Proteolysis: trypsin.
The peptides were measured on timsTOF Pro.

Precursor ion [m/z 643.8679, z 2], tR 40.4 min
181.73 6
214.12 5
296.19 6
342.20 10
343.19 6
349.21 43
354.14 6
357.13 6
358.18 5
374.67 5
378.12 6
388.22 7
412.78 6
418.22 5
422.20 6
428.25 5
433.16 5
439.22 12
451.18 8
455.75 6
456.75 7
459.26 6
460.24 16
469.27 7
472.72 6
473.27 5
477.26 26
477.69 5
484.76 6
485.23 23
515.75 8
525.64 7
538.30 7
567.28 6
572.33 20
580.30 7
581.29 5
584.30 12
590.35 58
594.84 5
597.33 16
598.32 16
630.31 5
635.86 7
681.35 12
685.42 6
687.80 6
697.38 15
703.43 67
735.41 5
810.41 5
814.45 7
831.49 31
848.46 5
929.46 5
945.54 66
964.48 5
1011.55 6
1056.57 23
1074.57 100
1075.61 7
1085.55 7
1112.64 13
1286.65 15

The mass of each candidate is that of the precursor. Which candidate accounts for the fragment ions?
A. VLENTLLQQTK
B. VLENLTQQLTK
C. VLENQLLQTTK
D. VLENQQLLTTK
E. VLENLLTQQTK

VLENQLLQTTK (C).

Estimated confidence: 99%
Identified fragments:
b(3): 342.20
internal LQT: 343.19
y(3): 349.21
b(4)-NH3: 439.22
y(4)-H2O: 459.26
y(4)-NH3: 460.24
internal NQLL: 469.27
y(8)++: 473.27
y(4): 477.26
internal LENQ: 485.23
b(5)-NH3: 567.28
y(5)-H2O: 572.33
b(5): 584.30
y(5): 590.35
y(6)-H2O: 685.42
b(6): 697.38
y(6): 703.43
y(7)-NH3: 814.45
y(7): 831.49
y(8): 945.54
y(9)-H2O: 1056.57
y(9): 1074.57